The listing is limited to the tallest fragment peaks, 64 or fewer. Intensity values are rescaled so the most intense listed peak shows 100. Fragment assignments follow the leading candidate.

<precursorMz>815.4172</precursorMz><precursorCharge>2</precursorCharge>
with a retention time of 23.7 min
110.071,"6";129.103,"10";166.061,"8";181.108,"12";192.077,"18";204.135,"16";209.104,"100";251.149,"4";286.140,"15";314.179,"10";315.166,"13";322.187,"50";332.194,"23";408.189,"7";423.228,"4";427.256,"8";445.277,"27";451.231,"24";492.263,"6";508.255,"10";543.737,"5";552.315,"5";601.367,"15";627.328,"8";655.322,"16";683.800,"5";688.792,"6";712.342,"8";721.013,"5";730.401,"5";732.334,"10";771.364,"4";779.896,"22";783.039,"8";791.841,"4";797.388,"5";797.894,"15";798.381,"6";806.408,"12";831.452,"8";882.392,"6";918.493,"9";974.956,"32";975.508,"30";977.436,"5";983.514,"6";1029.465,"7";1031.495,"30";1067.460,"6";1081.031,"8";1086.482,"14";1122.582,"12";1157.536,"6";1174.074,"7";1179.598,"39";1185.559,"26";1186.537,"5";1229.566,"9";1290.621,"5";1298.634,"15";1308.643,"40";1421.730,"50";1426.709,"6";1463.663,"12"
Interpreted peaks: 204.135 [y2], 332.194 [y3], 445.277 [y4], 601.367 [y6], 730.401 [y7], 831.452 [y8], 918.493 [y9], 975.508 [y10], 1122.582 [y11], 1179.598 [y12], 1308.643 [y13], 1421.730 [y14], 779.896 [y15++], 209.104 [b2], 322.187 [b3], 451.231 [b4], 508.255 [b5], 655.322 [b6], 712.342 [b7], 1029.465 [b10], 1086.482 [b11], 543.737 [b11++], 1185.559 [b12], 1298.634 [b13], 1426.709 [b14], 129.103 [y1-H2O], 315.166 [y3-NH3], 1290.621 [y13-H2O], 181.108 [a2], 627.328 [a6], 806.408 [precursor-H2O++], 251.149 [internal HL], 286.140 [internal EGV], 110.071 [imm. H]
Match: AHLEGFGSTEGVIQGK - 99%
Modified residues: none
Formula: C71H112N20O24
Calculated mass: 1628.8158 Da
Mass error: +2.5 ppm
Share of listed intensity explained: 71%
Bond coverage: 14 of 15
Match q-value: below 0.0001
Precursor neutral mass: 1628.820 Da
Order taken from the database: G15-K16

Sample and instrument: The study covers Cellulophaga lytica and Pseudosulfitobacter pseudonitzschiae. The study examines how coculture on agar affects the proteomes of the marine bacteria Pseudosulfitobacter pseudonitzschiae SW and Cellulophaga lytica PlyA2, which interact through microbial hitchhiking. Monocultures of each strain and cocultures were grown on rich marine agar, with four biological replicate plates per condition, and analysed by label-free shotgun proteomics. Enzyme: trypsin. Mass spectrometer Orbitrap Exploris 480, fragmentation HCD.